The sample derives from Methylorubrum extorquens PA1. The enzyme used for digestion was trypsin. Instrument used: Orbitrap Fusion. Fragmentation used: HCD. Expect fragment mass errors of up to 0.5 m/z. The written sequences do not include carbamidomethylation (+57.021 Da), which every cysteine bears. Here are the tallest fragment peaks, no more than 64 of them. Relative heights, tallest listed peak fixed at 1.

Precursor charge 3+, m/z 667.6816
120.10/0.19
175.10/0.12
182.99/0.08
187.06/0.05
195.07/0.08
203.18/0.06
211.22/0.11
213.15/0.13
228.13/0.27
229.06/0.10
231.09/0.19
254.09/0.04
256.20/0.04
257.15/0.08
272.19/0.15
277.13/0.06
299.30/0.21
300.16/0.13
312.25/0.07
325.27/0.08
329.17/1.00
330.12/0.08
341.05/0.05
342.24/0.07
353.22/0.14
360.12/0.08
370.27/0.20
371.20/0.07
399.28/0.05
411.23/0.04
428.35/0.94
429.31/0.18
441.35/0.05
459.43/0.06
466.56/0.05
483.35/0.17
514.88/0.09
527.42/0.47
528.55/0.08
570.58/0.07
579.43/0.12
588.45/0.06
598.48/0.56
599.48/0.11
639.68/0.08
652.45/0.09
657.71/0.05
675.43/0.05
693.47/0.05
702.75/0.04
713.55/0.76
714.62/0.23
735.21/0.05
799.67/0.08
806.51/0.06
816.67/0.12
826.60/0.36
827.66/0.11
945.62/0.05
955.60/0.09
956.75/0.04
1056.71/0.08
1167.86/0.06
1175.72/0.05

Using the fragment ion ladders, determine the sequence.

Precursor m/z = 667.6816, charge = 3+, neutral mass = 2000.023 Da.

y series, reading in from the C-terminus, initial value water plus a proton (19.018):
y1 175.10: +156.08 = R
y2 272.19: +97.09 = P
y3 329.17: +56.98 = G
y4 428.35: +99.18 = V
y5 527.42: +99.07 = V
y6 598.48: +71.06 = A
y7 713.55: +115.07 = D
y8 826.60: +113.05 = L/I
y9 955.60: +129.00 = E
y10 1056.71: +101.11 = T
Going from the last y ion to the whole peptide (MH+): 944.32 = a gap that this step does not resolve

The b ions, taken from the N-terminus, build up from a proton (1.007):
b2 228.13: +227.12 = perhaps A + R, or K/Q + V, or L/I + N (order unknown)
b3 299.30: +71.17 = A
b4 370.27: +70.97 = A
b5 483.35: +113.08 = L/I
b? 945.62: +462.27 = a gap that this step does not resolve
b? 1175.72: +230.10 = perhaps D + D, or E + T, or M + V (order unknown)

Together the steps give (227.12 Da)AAL(462.27 Da)TELDAVVGPR, with each open stretch written as its mass. Mass does not tell L from I, so L stands for either.

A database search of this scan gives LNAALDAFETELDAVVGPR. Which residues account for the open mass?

227.12 Da is LN, whose residues add up to 227.127.
462.27 Da is DAFE, whose residues add up to 462.175.
Peptide mass: 2000.021 Da (calculated).

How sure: very high
Peak assignments: 175.10 (y1), 272.19 (y2), 329.17 (y3), 428.35 (y4), 527.42 (y5), 598.48 (y6), 713.55 (y7), 826.60 (y8), 955.60 (y9), 1056.71 (y10), 228.13 (b2), 299.30 (b3), 370.27 (b4), 483.35 (b5), 945.62 (b9), 1175.72 (b11), 588.45 (b11++), 312.25 (y3-NH3), 411.23 (y4-NH3), 211.22 (b2-NH3), 353.22 (b4-NH3), 652.45 (b7-NH3), 514.88 (b10-H2O++), 579.43 (b11-H2O++), 816.67 (y15++ or b8), 120.10 (F immonium), 429.31 (y4 13C), 528.55 (y5 13C), 599.48 (y6 13C), 714.62 (y7 13C), 827.66 (y8 13C), 956.75 (y9 13C)